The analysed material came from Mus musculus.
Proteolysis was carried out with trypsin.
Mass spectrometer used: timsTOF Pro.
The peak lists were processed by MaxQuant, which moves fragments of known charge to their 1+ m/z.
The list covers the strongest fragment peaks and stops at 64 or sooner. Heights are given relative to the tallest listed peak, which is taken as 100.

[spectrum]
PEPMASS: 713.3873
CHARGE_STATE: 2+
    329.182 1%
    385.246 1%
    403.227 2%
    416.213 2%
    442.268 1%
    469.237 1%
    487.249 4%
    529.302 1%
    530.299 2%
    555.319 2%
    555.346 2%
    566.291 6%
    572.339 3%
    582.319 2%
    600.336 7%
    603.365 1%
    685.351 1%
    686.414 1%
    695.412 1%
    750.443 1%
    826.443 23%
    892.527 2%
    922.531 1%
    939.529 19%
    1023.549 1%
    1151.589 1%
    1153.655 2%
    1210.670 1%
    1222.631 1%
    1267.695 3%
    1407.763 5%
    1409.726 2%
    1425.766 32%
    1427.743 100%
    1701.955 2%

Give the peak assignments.
y3 +DLR (403.227), y4 +Y (566.291), y6 +IF (826.443), y7 +L (939.529), y8 +K[hydroxyisobutyryl] (1153.655), y9 +G (1210.670), y10 +G (1267.695), b5 (487.249), b6 +L (600.336), b9 +IFY (1023.549), b5-H2O (469.237), b6-H2O (582.319), b7-H2O (695.412), a6 (572.339), precursor (1425.766), internal GGK[hydroxyisobutyryl] (329.182), internal GK[hydroxyisobutyryl]L (385.246), internal SGGK[hydroxyisobutyryl] (416.213)

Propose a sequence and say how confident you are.
ASGGK[hydroxyisobutyryl]LIFYDLR
ID confidence: 90%

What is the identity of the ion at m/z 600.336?
mz=600.336; ion=b6; description=the first 6 residues (ASGGKL), charge 1+